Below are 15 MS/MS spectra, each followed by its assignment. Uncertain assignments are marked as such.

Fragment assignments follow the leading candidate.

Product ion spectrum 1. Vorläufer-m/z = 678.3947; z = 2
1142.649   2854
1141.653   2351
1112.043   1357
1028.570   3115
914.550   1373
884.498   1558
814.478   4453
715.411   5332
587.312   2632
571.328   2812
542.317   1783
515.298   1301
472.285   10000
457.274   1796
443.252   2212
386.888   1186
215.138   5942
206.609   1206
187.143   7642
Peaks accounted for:
  472.285 y4
  187.143 a2
  215.138 b2
  715.411 y6
  814.478 y7
  1028.570 y9
  1142.649 y10 iso1
  571.328 y10++
  587.312 y5
  1141.653 y10
  443.252 b4
  457.274 y8++
  542.317 b5
  884.498 b8
Peptide: TLLDVVKDPISR
Reliability: probable

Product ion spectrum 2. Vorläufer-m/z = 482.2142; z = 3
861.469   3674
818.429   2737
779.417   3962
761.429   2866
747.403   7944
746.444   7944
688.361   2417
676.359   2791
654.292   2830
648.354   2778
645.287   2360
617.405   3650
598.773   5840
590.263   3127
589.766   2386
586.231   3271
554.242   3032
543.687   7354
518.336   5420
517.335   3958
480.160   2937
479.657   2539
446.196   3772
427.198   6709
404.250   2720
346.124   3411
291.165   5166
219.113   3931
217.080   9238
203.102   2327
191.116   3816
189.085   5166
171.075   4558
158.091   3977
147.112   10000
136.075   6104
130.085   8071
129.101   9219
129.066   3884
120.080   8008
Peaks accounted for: -
Peptide: no peptide assigned

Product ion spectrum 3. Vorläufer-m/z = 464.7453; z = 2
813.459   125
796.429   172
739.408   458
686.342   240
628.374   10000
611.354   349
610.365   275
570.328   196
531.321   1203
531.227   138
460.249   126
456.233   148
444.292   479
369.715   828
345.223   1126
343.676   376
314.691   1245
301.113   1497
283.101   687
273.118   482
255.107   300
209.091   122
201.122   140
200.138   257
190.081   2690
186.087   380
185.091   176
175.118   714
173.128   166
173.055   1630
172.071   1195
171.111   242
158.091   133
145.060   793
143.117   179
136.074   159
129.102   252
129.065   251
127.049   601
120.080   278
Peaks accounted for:
  628.374 y6
  173.055 b2
  301.113 b3
  314.691 y6++
  531.321 y5
  345.223 y3
  369.715 y7-H2O++
  145.060 a2
  175.118 y1
  283.101 b3-H2O
  273.118 a3
  444.292 y4
  739.408 y7-NH3
  186.087 int GQ
  611.354 y6-NH3
  610.365 y6-H2O
  171.111 int GL
  143.117 int GL-CO
  185.091 int PS
  796.429 y8-NH3
  456.233 precursor-NH3++
  158.091 y1-NH3
  813.459 y8
Peptide: N[Deamidated]GQPSVGLR
Reliability: confident

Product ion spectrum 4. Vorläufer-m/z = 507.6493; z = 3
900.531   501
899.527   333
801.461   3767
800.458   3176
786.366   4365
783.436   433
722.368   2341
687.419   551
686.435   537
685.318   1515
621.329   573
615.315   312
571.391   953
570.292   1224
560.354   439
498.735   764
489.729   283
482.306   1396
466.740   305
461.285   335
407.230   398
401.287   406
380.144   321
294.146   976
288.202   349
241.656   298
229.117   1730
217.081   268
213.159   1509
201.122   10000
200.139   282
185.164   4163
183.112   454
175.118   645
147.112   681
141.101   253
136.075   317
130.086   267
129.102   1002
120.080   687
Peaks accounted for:
  482.306 y4
  175.118 y1
  183.112 b2-NH3
  288.202 y2
  241.656 y4++
  200.139 b2
Peptide: AKLVIIANNTPPLR isolated at M+1
Reliability: possible

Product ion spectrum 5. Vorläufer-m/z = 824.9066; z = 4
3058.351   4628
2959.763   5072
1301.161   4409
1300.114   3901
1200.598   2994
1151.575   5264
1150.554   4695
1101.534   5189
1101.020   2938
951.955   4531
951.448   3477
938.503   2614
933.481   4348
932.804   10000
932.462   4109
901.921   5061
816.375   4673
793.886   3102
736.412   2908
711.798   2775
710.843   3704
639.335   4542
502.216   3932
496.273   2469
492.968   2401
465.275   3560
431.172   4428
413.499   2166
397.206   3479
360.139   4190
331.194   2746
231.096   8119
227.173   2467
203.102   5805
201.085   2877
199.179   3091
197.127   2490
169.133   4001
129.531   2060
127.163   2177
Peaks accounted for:
  932.804 y27+++ iso1
  231.096 b2
  203.102 a2
  901.921 y17++
  1150.554 y22++
  951.955 y18++ iso1
  431.172 b4
  360.139 b3
  932.462 y27+++
  502.216 b5
  1300.114 y25++
  397.206 int PVAE
  951.448 y18++
  793.886 y15++
  1101.020 y21++
  331.194 y3
  496.273 int PVAEV
Peptide: TEEAAPVAEVVAEVVTN[Deamidated]GDKPAENGKTEEPSK
Reliability: likely

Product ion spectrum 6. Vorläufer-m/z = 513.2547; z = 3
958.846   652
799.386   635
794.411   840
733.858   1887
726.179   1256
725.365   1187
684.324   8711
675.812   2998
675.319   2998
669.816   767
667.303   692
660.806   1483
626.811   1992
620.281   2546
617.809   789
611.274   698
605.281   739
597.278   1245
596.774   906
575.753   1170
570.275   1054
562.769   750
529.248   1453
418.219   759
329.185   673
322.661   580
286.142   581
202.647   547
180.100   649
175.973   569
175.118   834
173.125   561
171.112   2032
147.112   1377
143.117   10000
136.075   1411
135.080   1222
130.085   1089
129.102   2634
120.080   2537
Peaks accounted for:
  143.117 a2
  684.324 y12++
  675.319 y12-H2O++
  675.812 y12-NH3++
  129.102 y1-H2O
  171.112 b2
  626.811 y11++
  733.858 y13++
  147.112 y1
  130.085 y1-NH3
  570.275 y10++
  617.809 y11-H2O++
  329.185 y3-NH3
  286.142 b3
Peptide: AVDIINSVNLDQAK + a calcium ion in place of two protons (+37.947 Da) (site open)
Reliability: possible

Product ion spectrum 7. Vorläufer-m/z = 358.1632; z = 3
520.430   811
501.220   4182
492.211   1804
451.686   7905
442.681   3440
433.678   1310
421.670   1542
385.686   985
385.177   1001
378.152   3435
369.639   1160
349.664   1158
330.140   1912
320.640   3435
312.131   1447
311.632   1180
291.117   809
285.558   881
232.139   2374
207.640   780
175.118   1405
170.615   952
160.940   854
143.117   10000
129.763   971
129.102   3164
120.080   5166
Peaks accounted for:
  143.117 a2
  451.686 y8++
  120.080 imm(F)
  501.220 y9++
  442.681 y8-H2O++
  320.640 y6++
  378.152 y7++
  232.139 y2
  492.211 y9-H2O++
  175.118 y1
  311.632 y6-H2O++
  369.639 y7-NH3++
Peptide: AVFDAIADGR + a calcium ion in place of two protons (+37.947 Da) (site open)
Reliability: probable

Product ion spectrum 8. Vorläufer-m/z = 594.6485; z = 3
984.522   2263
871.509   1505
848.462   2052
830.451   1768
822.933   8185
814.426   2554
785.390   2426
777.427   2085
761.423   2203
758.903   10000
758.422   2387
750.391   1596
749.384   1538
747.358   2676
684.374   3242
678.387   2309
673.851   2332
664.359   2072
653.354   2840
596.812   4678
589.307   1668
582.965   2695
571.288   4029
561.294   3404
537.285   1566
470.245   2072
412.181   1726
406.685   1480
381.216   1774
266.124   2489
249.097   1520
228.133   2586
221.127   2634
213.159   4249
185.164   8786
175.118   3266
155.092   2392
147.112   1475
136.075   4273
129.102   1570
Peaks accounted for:
  185.164 a2
  596.812 y11++
  213.159 b2
  571.288 y5
  561.294 y10++
  175.118 y1
  684.374 y6
  653.354 y12++
  785.390 y14++
  984.522 y9
  470.245 y4
Peptide: VILC[Trioxidation]LAHSNVLTTHGR
Reliability: probable

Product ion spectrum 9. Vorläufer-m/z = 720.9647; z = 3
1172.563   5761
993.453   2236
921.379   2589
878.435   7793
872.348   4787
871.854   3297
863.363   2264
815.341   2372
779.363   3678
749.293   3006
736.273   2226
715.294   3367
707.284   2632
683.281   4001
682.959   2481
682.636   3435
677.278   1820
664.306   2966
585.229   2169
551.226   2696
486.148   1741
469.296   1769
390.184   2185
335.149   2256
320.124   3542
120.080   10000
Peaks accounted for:
  120.080 imm(F)
  872.348 y15++ iso1
  320.124 b3
  715.294 precursor-NH3+++
  871.854 y15++
  664.306 y5
  551.226 y4
  707.284 y12++
  921.379 y16++
  335.149 y2
  993.453 y8
Peptide: DGFVDDVGPIDNSQISEC[Carbamidomethyl]R, carrying a calcium ion in place of two protons (+37.947 Da) at an undetermined site
Reliability: possible

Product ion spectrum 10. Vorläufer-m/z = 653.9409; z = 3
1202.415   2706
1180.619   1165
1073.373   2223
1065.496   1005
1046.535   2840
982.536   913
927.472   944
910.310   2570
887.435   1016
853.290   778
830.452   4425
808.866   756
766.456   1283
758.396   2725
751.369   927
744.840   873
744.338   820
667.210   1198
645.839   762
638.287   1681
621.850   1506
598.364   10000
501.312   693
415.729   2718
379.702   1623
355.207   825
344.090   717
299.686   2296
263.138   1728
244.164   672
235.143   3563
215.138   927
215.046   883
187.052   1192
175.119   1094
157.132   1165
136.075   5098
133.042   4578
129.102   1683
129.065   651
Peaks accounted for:
  598.364 y5
  136.075 imm(Y)
  133.042 imm(C(cam))
  758.396 y6
  1202.415 b10
  910.310 b8
  299.686 y5++
  1073.373 b9
  129.102 y1-H2O
  379.702 y6++
  667.210 b6
  187.052 a2
  887.435 y7
  215.046 b2
  744.840 y12++ iso1
  355.207 int PTR
  744.338 y12++
  853.290 b7
  808.866 y13++
  344.090 b3
  501.312 y4
  244.164 y2
Peptide: C[Pyro-carbamidomethyl]AEEGHWGYEC[Carbamidomethyl]PTRPK
Reliability: likely

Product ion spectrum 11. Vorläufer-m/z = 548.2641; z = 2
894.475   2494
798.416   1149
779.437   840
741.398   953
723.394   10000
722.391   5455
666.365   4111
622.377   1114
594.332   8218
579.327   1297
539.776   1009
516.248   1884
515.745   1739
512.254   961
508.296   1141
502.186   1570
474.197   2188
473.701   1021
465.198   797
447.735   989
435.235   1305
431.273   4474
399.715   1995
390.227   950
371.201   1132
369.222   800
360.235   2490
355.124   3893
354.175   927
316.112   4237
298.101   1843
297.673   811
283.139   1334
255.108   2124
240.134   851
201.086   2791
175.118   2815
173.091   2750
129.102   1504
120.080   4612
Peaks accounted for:
  594.332 y5
  120.080 imm(F)
  431.273 y4
  355.124 b4
  175.118 y1
  360.235 y3
  474.197 a5
  399.715 y7++
  298.101 b3
  502.186 b5
  435.235 y8++
  798.416 y7
  371.201 y6++
  741.398 y6
  297.673 y5++
Peptide: [Glu->pyro-Glu]-EDAGFYAGKR
Reliability: likely

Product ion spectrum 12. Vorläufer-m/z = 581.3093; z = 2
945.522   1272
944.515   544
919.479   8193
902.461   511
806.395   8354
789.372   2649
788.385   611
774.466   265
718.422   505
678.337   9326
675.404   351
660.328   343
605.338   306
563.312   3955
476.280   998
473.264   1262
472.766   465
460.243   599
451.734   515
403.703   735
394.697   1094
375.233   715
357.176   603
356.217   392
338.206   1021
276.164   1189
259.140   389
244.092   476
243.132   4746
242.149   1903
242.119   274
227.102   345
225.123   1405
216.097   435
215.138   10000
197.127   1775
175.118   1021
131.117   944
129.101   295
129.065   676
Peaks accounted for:
  215.138 a2
  806.395 y6
  919.479 y7
  243.132 b2
  789.372 y6-NH3
  225.123 b2-H2O
  394.697 y6-H2O++
  175.118 y1
  338.206 b3-H2O
  403.703 y6++
  788.385 y6-H2O
  460.243 y7++
  451.734 y7-NH3++
  902.461 y7-NH3
  356.217 b3
  660.328 y5-NH3
Peptide: Q[Deamidated]LLEARM[Oxidation]QR
Reliability: likely
Competing matches: QLLEARM[Oxidation]QR isolated at M+1 [unlikely]
Deamidation and a 13C precursor both add about 1 Da.

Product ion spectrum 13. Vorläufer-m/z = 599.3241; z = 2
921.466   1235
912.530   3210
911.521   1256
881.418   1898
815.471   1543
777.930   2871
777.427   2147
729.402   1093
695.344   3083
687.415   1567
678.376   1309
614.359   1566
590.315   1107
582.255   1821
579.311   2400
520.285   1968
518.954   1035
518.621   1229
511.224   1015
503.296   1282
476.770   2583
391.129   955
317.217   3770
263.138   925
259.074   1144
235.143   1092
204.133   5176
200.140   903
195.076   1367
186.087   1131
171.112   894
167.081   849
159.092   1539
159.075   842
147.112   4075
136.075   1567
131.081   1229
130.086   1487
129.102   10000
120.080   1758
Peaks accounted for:
  129.102 y1-H2O
  204.133 y2
  147.112 y1
  317.217 y3
  695.344 b7
  476.770 y8++
  520.285 y9++
  881.418 b8
  582.255 b6
  687.415 y6
  815.471 y7
  159.092 imm(W)
  130.086 y1-NH3
  503.296 y4
  131.081 a2
  590.315 precursor-H2O++
  511.224 b5
  171.112 int LG
  159.075 b2
Peptide: SASHQAIWLGK
Reliability: confident

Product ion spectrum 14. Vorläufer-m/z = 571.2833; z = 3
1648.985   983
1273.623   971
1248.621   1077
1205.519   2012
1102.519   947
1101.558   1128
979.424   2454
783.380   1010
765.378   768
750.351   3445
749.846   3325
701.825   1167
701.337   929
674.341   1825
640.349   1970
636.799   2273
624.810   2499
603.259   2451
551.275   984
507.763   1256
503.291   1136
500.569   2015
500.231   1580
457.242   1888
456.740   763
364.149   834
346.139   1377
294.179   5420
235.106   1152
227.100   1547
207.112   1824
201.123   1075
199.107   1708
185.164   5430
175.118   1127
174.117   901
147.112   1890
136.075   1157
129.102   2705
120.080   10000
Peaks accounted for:
  120.080 imm(F)
  624.810 y10++
  640.349 y5
  457.242 y7++
  674.341 y11++
  207.112 a2
  346.139 b3-H2O
  507.763 y8++
  235.106 b2
  503.291 y4
  1101.558 y9
  175.118 y1
  1248.621 y10
  551.275 y9++
  364.149 b3
Peptide: FSEVFSTC[Carbamidomethyl]LHSIQR isolated at M+1
Reliability: confident

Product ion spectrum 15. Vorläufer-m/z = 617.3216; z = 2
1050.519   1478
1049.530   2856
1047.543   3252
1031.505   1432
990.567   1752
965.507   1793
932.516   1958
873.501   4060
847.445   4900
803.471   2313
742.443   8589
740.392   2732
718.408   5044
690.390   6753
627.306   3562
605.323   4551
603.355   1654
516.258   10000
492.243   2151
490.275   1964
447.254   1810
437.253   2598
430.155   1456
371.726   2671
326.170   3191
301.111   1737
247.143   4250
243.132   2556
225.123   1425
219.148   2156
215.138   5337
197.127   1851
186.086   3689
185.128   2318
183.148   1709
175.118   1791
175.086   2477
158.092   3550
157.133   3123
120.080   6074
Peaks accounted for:
  690.390 y6
  120.080 imm(F)
  186.086 b2
  158.092 a2
  1047.543 y9
  803.471 y7
  490.275 y4
  932.516 y8
  175.118 y1
  301.111 b3
  603.355 y5
  430.155 b4
Peptide: NADEISIFAPR isolated at M+1
Reliability: confident

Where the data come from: Sample: Caenorhabditis elegans. Sample conditions: material: embryos; treatment: heat stress (26 °C); extract: GFP-Trap immunoprecipitation. The proteins underwent trypsin digestion. The instrument was Orbitrap Exploris 480, and the fragmentation method was HCD.